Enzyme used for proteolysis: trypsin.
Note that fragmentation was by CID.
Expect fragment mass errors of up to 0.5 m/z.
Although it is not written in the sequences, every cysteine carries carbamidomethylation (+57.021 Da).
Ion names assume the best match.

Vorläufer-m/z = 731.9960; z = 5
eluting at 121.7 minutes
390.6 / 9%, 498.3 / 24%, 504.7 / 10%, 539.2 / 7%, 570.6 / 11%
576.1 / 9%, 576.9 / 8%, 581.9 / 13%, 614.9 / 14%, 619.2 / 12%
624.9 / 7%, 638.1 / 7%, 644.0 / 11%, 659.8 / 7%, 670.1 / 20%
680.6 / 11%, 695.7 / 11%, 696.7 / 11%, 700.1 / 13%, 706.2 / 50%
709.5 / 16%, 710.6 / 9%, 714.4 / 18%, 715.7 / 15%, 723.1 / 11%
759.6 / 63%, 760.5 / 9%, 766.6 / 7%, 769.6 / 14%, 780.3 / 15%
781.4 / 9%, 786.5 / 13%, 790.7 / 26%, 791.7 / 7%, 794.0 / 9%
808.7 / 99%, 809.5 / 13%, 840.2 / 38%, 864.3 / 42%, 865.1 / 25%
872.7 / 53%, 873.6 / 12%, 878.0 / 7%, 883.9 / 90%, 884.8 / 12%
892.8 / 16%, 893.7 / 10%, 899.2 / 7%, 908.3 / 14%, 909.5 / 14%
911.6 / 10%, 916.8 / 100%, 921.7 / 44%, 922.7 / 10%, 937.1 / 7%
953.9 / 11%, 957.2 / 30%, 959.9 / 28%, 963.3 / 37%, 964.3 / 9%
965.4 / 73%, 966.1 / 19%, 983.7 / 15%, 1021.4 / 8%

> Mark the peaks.
498.3 b4 | 570.6 b10(2+) | 624.9 y18(3+) | 709.5 b6 | 759.6 b13(2+) | 766.6 b22(3+) | 840.2 y24(3+) | 872.7 y16(2+) | 883.9 y25(3+) | 899.2 y17-H2O(2+) | 908.3 y17(2+) | 916.8 y26(3+) | 921.7 b17(2+) | 957.2 b18(2+) | 965.4 y19(2+)

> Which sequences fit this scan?
1. R(+10)FALPNAEVMIHQPLGGAQGQATEIEIAANHILK(+8), 99%

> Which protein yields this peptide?
ATP-dependent Clp protease proteolytic subunit (clpP, A6QF76), residues 112 to 145.

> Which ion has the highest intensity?
You are looking at y26(3+) at m/z 916.8, which corresponds to the last 26 residues (VMIHQPLGGAQGQATEIEIAANHILK), charge 3+.

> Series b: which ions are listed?
b4, b6, b10, b13, b17, b18 and b22.

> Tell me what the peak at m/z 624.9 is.
At m/z 624.9 the ion is y18(3+), which denotes the last 18 residues (GAQGQATEIEIAANHILK), charge 3+.